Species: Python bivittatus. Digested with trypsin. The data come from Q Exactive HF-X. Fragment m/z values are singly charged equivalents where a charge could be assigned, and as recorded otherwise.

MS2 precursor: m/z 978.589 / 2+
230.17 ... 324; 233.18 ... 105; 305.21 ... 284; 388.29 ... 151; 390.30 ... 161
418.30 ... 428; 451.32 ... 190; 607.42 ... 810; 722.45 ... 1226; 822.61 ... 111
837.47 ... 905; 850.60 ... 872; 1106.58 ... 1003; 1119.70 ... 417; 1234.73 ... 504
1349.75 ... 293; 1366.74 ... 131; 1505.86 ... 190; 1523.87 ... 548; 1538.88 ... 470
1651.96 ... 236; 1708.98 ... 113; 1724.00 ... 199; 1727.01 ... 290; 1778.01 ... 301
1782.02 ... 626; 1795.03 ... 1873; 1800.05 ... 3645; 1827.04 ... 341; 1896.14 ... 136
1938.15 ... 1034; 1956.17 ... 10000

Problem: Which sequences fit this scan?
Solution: [TMTpro]-IK[TMTpro]PGDDDRK[TMTpro] (near certain, 99%)

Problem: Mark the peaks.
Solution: 451.32 -> y_1 +K[TMTpro]; 607.42 -> y_2 +R; 722.45 -> y_3 +D; 837.47 -> y_4 +D; 1106.58 -> y_7 +PGD; 1538.88 -> y_8 +K[TMTpro]; 418.30 -> b_1 +[TMTpro]-I; 850.60 -> b_2 +K[TMTpro]; 1119.70 -> b_5 +PGD; 1234.73 -> b_6 +D; 1349.75 -> b_7 +D; 1505.86 -> b_8 +R; 390.30 -> a_1; 822.61 -> a_2; 1956.17 -> prec; 305.21 -> cleaved tag

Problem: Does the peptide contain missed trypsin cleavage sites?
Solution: 1 missed, following R8.